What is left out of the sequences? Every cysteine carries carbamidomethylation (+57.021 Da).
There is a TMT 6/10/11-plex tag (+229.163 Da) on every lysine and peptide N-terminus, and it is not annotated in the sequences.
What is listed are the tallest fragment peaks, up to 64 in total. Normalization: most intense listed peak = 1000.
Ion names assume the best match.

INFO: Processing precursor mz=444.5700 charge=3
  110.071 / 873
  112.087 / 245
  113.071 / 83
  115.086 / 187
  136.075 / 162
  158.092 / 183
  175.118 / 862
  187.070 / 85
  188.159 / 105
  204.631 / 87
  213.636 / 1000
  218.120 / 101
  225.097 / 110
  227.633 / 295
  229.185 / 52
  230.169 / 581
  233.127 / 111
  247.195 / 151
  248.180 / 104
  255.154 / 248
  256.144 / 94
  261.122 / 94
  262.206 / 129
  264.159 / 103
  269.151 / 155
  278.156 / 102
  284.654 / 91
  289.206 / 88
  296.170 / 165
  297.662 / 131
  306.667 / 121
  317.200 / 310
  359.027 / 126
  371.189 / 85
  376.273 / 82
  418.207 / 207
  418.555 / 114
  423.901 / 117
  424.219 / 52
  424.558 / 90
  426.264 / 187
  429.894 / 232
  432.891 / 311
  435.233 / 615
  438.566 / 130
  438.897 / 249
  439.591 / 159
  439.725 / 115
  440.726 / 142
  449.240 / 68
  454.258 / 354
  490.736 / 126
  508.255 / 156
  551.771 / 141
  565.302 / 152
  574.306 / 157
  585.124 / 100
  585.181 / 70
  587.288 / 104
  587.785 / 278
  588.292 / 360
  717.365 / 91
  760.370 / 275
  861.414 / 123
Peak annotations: 175.118 [y1] | 435.233 [y3] | 218.120 [y3++] | 296.170 [y4++] | 439.725 [y7++] | 508.255 [y8++] | 317.200 [b1] | 454.258 [b2] | 227.633 [b2++] | 278.156 [b3++] | 306.667 [b4++] | 371.189 [b5++] | 449.240 [b6++] | 158.092 [y1-NH3] | 418.207 [y3-NH3] | 574.306 [y4-NH3] | 760.370 [y6-NH3] | 861.414 [y7-NH3] | 269.151 [b3-H2O++] | 297.662 [b4-H2O++] | 440.726 [b6-NH3++] | 289.206 [a1] | 426.264 [a2] | 438.566 [prec-H2O+++] | 438.897 [prec-NH3+++] | 187.070 [int GE] | 233.127 [int PY-CO] | 261.122 [int PY] | 110.071 [Imm-H] | 112.087 [Imm-R-NH3] | 136.075 [Imm-Y] | 230.169 [whole tag]
Leading candidate: SHTGERPYR (prob. 99%)
Mods: only the fixed ones; Formula: C54[13C]4H91N18[15N]O17; Precursor mass error: -4.7 ppm; Bonds covered: 7 of 8; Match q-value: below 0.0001; Measured neutral mass: 1330.688 Da; Stretches of unproven order: P7-Y8

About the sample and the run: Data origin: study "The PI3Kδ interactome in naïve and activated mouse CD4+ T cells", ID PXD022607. Sample source (organism): Mus musculus. The sample: material: CD4+ T cell blasts; extract: streptavidin affinity purification; mixed: p110δ-AviTag vs control pull-down, unstimulated vs TCR-stimulated. Digestion of the proteins employed trypsin. The fragmentation method was HCD, and the measurements were made on Q Exactive Plus.